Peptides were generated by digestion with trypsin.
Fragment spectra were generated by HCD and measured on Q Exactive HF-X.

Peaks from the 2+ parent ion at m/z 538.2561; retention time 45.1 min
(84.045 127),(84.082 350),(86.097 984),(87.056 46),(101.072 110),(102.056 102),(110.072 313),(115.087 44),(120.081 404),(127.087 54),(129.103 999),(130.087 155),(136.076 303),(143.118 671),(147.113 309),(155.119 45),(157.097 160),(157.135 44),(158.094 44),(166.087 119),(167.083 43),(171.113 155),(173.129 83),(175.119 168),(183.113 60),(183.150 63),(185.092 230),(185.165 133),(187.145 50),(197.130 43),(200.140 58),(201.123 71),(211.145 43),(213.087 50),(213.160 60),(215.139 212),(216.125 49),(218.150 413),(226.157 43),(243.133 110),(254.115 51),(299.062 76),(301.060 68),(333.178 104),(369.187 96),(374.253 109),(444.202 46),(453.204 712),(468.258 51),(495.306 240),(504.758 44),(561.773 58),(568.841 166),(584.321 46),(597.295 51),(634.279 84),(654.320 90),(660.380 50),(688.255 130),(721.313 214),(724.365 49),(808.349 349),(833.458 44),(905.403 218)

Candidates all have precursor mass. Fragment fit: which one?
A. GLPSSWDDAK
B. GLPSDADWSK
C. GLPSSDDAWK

The answer is GLPSSWDDAK, option A. Matches among the b and y ions: 9 for A, 6 for B and 7 for C.

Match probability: 99%
Ion assignments:
ion	m/z
y(1)-H2O	129.103
immonium L/I	86.097
y(8)^2	453.204
a(2)	143.118
y(2)	218.150
immonium K-NH3	84.082
y(7)	808.349
y(1)	147.113
PS internal	185.092
y(8)	905.403
y(6)	721.313
PS-CO internal	157.097
b(2)	171.113
y(1)-NH3	130.087
PSSWDD internal	688.255
y(3)	333.178
y(5)	634.279
y(2)-NH3	201.123
LP-CO internal	183.150
y(2)-H2O	200.140
y(8)-H2O^2	444.202
LP internal	211.145
PS-H2O internal	167.083